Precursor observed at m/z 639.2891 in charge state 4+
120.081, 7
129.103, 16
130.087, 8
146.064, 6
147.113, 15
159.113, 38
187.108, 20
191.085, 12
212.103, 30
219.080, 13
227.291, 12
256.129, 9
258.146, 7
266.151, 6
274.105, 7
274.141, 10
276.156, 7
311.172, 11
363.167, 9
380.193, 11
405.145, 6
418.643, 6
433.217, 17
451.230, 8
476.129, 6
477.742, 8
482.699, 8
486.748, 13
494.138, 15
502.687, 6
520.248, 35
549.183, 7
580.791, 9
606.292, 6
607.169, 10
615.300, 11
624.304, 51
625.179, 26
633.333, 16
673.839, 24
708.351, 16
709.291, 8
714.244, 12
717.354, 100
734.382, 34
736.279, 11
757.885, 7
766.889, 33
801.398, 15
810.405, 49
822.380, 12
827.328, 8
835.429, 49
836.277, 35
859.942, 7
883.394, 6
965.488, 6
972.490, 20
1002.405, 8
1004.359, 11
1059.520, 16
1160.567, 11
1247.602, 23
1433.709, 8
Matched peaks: 159.113 is VS-CO internal, 187.108 is VS internal, 191.085 is a2, 212.103 is PN internal, 219.080 is b2, 256.129 is SVS-H2O internal, 258.146 is ISG internal, 274.105 is SGE internal, 274.141 is SVS internal, 311.172 is PNV internal, 405.145 is b4, 433.217 is y5, 477.742 is y10-H2O++, 486.748 is y10++, 520.248 is y6, 580.791 is y12++, 607.169 is b6-H2O, 615.300 is y13-H2O++, 624.304 is y13++, 625.179 is b6, 633.333 is y7, 673.839 is y14++, 708.351 is y15-H2O++, 717.354 is y15++, 734.382 is y8, 757.885 is y16-H2O++, 766.889 is y16++, 801.398 is y17-H2O++, 810.405 is y17++, 835.429 is y9, 836.277 is b8, 859.942 is y18++, 965.488 is y20++, 972.490 is y10, 1004.359 is b10-H2O, 1059.520 is y11, 1160.567 is y12, 1247.602 is y13, 1433.709 is y15
Interpretation: MSGEC(+45.99)APNVSVSVSTSHTTISGGGSR
Certainty: secure
Formula: C100H168N32O40S3
Mass error: +0.6 ppm
Intensity explained: 78%
Bond coverage: 17 of 25
From protein: Keratin, type II cytoskeletal 1 (KRT1, P04264)
Precursor neutral mass: 2553.127 Da
Order taken from the database: M1-S2, G3-E4, C5-A6, P7-N8, G22-R26

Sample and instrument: Species sampled: Arabidopsis thaliana. The sample: strain: Col-0; material: seedlings, 7-day-old; extract: streptavidin pull-down of biotinylated proteins, on-bead trypsin digest. Digestion: trypsin. Acquisition: HCD on Orbitrap Exploris 480.